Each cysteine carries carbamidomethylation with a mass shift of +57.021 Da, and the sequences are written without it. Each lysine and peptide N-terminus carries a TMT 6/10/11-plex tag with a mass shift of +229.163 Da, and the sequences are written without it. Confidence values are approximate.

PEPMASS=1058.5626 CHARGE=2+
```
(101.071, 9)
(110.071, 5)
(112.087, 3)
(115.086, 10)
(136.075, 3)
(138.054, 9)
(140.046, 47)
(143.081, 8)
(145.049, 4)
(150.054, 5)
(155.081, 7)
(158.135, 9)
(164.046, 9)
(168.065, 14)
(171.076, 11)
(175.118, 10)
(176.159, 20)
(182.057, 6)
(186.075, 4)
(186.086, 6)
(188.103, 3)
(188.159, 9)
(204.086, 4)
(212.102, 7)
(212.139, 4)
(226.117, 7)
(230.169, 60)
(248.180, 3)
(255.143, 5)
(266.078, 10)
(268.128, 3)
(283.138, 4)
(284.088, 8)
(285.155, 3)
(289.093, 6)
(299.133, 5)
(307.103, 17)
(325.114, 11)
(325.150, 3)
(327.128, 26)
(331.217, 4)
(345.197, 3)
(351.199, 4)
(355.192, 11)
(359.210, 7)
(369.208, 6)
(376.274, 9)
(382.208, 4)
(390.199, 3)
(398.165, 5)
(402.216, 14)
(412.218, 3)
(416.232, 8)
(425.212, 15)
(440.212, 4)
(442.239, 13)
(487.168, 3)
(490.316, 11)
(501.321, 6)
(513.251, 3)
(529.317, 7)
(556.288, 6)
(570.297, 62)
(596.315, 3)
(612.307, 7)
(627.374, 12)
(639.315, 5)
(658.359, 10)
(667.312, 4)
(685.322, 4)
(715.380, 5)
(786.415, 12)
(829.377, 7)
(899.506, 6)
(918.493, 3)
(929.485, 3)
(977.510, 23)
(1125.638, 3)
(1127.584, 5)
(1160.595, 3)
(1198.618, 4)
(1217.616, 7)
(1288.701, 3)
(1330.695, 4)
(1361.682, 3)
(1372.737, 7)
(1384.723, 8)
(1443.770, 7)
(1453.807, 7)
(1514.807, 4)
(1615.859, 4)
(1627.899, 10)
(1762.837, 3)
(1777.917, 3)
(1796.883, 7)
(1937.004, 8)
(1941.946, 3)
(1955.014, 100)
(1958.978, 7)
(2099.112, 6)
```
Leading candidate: EGIEGAIGGNAYQHNK (0.99)
Modified residues: only the fixed ones
Molecular formula: C86[13C]8H148N24[15N]2O29
Bond coverage: 14 of 15
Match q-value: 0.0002
Protein match: Dynein light chain Tctex-type 1 (NEMVEDRAFT_v1g208897, A7S9M2)
Taxon: Nematostella vectensis
Neutral mass: 2115.111 Da
Peak labels: 101.071 Q immonium; 110.071 H immonium; 136.075 Y immonium; 230.169 intact tag; 331.217 a1; 359.210 b1; 376.274 y1; 416.232 b2; 490.316 y2; 501.321 a3; 529.317 b3; 627.374 y3; 658.359 b4; 715.380 b5; 786.415 b6; 899.506 b7; 918.493 y5; 1127.584 b10; 1160.595 y8; 1198.618 b11; 1217.616 y9; 1330.695 y10; 1361.682 b12

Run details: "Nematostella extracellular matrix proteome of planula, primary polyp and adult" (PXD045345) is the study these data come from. Organism(s): Nematostella vectensis. Sample conditions: material: decellularized mesoglea (extracellular matrix). enzyme=trypsin. MS instrument: Q Exactive.